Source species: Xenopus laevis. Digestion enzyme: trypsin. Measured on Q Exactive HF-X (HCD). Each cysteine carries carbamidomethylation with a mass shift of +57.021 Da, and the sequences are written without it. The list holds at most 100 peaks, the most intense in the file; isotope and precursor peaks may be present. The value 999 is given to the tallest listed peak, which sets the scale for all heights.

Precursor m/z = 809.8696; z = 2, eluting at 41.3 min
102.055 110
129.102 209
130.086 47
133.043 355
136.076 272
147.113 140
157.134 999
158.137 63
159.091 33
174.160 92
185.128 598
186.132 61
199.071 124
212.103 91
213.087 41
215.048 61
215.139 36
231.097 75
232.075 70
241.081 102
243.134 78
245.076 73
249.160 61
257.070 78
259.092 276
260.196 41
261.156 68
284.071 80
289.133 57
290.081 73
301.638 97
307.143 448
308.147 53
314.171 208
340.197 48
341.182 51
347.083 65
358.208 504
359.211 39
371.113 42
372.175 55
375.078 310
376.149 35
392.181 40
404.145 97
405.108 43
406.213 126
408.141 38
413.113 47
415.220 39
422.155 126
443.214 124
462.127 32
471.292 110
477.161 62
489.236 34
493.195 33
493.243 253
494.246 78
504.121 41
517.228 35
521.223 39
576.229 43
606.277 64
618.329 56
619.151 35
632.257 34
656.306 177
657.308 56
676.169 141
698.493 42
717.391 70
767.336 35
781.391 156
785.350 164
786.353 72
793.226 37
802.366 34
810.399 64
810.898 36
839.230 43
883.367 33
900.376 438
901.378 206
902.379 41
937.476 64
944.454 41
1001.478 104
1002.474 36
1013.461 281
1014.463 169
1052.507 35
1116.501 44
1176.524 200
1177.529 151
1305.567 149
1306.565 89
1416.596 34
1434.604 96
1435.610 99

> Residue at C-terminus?
Lysine, symbol K.

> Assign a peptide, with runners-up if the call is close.
AIEEYIDEYSVCK, probability 99%

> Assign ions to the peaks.
ion	m/z
a2	157.134
b2	185.128
y2	307.143
y7	900.376
immonium C(cam)	133.043
y8	1013.461
internal-EE	259.092
immonium Y	136.076
y4	493.243
y1-H2O	129.102
b3	314.171
y7 isotope	901.378
y9	1176.524
y5	656.306
y8 isotope	1014.463
y6	785.350
y9 isotope	1177.529
y10	1305.567
y1	147.113
y3	406.213
internal-EEY	422.155
b4	443.214
immonium E	102.055
internal-EE-H2O	241.081
y11 isotope	1435.610
internal-EEY-H2O	404.145
y11	1434.604
y10 isotope	1306.565
internal-IE	243.134
y4 isotope	494.246
internal-EE-CO	231.097
internal-DE	245.076
y6 isotope	786.353
b5	606.277
a2 isotope	158.137
b2 isotope	186.132
y2-H2O	289.133
y5 isotope	657.308
internal-IEE	372.175
y2 isotope	308.147
y1-NH3	130.086
y7 2nd isotope	902.379
internal-YID	392.181
a4	415.220
internal-EYID	521.223
internal-DEY	408.141
internal-IE-CO	215.139
y6-H2O	767.336
y11-H2O	1416.596